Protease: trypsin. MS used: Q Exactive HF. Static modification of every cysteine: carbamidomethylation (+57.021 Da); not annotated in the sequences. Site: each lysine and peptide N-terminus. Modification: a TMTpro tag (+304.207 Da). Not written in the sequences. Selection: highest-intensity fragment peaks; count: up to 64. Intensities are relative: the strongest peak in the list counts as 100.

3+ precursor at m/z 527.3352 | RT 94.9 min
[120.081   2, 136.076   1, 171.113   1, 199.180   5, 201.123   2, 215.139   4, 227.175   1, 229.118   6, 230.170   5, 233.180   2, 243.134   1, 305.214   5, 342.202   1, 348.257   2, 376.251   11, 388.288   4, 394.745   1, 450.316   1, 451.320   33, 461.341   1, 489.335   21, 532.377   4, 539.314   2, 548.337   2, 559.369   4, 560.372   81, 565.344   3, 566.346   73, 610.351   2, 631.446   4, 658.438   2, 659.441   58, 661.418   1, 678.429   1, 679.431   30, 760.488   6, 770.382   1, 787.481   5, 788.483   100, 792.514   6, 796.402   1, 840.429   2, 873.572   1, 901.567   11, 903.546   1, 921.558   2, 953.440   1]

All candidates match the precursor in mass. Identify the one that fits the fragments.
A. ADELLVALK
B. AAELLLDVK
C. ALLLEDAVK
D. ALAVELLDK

D - ALAVELLDK.

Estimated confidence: 0.99
Peaks accounted for: {"171.113": "int(AV)", "199.180": "int(LL-CO)", "201.123": "int(VE-CO)", "215.139": "int(EL-CO)", "227.175": "int(LL)", "229.118": "int(VE)", "243.134": "int(EL)", "305.214": "tag ion", "342.202": "int(VEL)", "348.257": "a1", "376.251": "b1", "451.320": "y1", "461.341": "a2", "489.335": "b2", "532.377": "a3", "548.337": "y2-H2O", "560.372": "b3", "566.346": "y2", "631.446": "a4", "659.441": "b4", "661.418": "y3-H2O", "679.431": "y3", "760.488": "a5", "788.483": "b5", "792.514": "y4", "873.572": "a6", "901.567": "b6", "903.546": "y5-H2O", "921.558": "y5"}